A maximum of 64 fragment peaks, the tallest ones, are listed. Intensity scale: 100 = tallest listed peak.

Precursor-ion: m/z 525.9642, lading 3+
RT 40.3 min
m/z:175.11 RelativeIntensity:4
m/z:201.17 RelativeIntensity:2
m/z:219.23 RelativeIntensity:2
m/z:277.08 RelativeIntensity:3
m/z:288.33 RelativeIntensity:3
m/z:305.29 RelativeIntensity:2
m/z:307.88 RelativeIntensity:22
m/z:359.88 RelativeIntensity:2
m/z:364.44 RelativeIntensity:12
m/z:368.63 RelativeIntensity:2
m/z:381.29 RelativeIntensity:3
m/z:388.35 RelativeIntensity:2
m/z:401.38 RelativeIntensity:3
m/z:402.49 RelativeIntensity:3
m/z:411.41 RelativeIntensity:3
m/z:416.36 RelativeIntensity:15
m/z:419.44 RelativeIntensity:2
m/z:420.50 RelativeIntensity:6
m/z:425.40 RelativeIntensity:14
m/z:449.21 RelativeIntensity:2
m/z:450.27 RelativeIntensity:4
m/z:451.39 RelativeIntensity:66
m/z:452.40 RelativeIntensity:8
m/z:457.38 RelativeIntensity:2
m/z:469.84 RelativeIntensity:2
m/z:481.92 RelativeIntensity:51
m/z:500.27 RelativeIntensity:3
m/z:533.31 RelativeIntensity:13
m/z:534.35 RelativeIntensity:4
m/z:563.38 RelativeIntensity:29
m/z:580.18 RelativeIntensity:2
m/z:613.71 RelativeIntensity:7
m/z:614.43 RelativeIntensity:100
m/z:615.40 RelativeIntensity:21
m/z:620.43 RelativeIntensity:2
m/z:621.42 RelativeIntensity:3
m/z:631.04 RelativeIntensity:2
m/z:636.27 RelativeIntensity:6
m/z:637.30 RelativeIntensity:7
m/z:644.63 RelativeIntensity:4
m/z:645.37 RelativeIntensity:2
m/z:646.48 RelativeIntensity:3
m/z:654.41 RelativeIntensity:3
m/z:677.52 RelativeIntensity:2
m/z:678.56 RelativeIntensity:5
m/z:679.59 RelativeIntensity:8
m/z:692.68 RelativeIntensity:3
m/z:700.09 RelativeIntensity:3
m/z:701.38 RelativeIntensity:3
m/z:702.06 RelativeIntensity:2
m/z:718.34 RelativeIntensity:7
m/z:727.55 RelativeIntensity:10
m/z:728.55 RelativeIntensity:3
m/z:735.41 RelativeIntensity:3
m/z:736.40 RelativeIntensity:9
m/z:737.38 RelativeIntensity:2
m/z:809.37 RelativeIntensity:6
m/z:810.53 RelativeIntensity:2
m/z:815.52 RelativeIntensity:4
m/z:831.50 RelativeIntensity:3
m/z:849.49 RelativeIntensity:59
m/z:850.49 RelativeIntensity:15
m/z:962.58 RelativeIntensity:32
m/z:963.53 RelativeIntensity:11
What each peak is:
ion	m/z
y1 +K[iTRAQ8plex]	451.39
y2 +Y	614.43
y2^2	307.88
y3 +L	727.55
y3^2	364.44
b1 +[iTRAQ8plex]-N	419.44
b4 +DDS	736.40
b5 +L	849.49
b5^2	425.40
b6 +L	962.58
b6^2	481.92
b7^2 +Y	563.38
b4-18	718.34
b5-18	831.50
b5-18^2	416.36
a3	621.42
y1 M+1	452.40
y2 M+1	615.40
y3 M+1	728.55
b4 M+1	737.38
b5 M+1	850.49
b6 M+1	963.53
Hits:
1. [iTRAQ8plex]-NDDSLLYK[iTRAQ8plex] [99%]
Mods: an iTRAQ 8-plex tag on the N-terminus and an iTRAQ 8-plex tag on K8; Formula: C56[13C]14H114N16[15N]2O22; Matched intensity: 77%; Backbone bonds with an ion: 5 of 7; Measured neutral mass: 1574.871 Da; Residues whose order the peaks leave open: D2-S4

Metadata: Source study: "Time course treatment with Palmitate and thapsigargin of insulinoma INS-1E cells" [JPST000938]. Sample source (organism): Rattus rattus. The proteins had been digested by trypsin. The instrument in this experiment was LTQ Orbitrap Velos; ions were fragmented by CID. Low-resolution MS/MS; allow 0.5 m/z on fragment masses.